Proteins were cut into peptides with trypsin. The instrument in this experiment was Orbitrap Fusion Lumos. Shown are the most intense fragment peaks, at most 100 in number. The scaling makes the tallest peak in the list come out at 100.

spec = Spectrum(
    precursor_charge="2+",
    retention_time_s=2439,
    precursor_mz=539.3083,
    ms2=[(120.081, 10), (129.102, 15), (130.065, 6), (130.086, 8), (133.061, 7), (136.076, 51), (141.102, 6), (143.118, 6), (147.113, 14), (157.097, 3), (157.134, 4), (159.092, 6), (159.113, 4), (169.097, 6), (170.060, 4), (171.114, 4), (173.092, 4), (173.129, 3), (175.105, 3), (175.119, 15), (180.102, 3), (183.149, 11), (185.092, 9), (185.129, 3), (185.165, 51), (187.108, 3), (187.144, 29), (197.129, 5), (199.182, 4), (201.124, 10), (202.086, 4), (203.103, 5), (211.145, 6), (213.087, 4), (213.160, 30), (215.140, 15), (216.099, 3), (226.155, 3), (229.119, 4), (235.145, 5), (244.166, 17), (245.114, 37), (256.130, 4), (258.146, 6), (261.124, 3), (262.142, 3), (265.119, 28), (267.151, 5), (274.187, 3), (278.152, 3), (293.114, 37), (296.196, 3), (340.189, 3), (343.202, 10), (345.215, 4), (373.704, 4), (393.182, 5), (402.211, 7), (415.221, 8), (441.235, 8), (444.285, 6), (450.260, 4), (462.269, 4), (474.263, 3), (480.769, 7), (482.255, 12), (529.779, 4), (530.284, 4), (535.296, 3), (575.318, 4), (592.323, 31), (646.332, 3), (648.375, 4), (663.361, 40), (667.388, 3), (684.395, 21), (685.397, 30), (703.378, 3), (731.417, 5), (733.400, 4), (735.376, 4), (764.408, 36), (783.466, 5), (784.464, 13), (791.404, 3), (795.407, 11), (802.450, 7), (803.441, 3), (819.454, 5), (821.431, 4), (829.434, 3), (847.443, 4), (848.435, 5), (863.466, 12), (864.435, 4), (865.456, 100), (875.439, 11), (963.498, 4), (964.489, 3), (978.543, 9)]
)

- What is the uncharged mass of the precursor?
  1076.602 Da, from (m/z − 1.00728) × 2.

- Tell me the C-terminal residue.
  Arginine, symbol R.

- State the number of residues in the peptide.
  The peptide has 10 residues.

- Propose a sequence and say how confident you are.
  VLTTAGNFVR - very high

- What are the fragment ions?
  865.456 [y8], 185.165 [a2], 663.361 [y6], 764.408 [y7], 592.323 [y5], 213.160 [b2], 175.119 [y1], 120.081 [Imm-F], 978.543 [y9], 480.769 [y9-18^2+], 848.435 [y8-17], 373.704 [y7-18^2+], 847.443 [y8-18], 274.187 [y2], 535.296 [y4], 646.332 [y6-17], 296.196 [b3-18]

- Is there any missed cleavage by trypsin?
  Zero.